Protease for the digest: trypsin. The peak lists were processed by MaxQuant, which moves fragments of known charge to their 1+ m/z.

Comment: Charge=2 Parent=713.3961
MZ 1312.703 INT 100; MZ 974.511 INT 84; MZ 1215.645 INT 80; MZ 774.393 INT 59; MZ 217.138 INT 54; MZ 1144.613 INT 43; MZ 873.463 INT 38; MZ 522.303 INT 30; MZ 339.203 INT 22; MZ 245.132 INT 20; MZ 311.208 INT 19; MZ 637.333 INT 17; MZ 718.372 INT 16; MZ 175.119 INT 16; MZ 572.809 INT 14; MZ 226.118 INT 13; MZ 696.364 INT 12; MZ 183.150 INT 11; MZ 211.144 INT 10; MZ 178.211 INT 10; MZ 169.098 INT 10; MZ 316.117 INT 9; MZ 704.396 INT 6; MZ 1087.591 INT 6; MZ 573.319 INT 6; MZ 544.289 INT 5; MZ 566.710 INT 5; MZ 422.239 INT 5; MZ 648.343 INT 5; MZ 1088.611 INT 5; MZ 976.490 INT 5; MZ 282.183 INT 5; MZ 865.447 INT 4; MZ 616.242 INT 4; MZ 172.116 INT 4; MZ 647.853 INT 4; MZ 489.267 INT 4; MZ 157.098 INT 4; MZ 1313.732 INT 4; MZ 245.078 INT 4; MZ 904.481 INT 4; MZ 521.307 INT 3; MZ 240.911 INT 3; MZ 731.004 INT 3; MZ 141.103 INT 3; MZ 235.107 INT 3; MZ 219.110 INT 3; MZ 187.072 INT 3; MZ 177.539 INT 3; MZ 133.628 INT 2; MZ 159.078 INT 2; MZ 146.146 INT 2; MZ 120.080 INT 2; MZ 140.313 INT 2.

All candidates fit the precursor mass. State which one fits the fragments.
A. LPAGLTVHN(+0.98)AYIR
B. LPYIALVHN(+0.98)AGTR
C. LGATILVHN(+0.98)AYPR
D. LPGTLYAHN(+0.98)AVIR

Answer: A, LPAGLTVHN(+0.98)AYIR. Ion matches (b and y): 16 for A, 4 for B, 2 for C and 4 for D.

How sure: secure, 99%
Fragment ions: 141.103 int PA-28; 159.078 int N(+0.98)A-28; 169.098 int PA; 175.119 y1; 183.150 a2; 187.072 int N(+0.98)A; 211.144 b2; 226.118 int PAG; 235.107 int AY; 282.183 b3; 311.208 a4; 339.203 b4; 522.303 y4; 544.289 y9^2; 572.809 y10^2; 637.333 y5; 647.853 y12-18^2; 648.343 y12-17^2; 704.396 precursor-18^2; 774.393 y6; 873.463 y7; 904.481 b9; 974.511 y8; 1087.591 y9; 1144.613 y10; 1215.645 y11; 1312.703 y12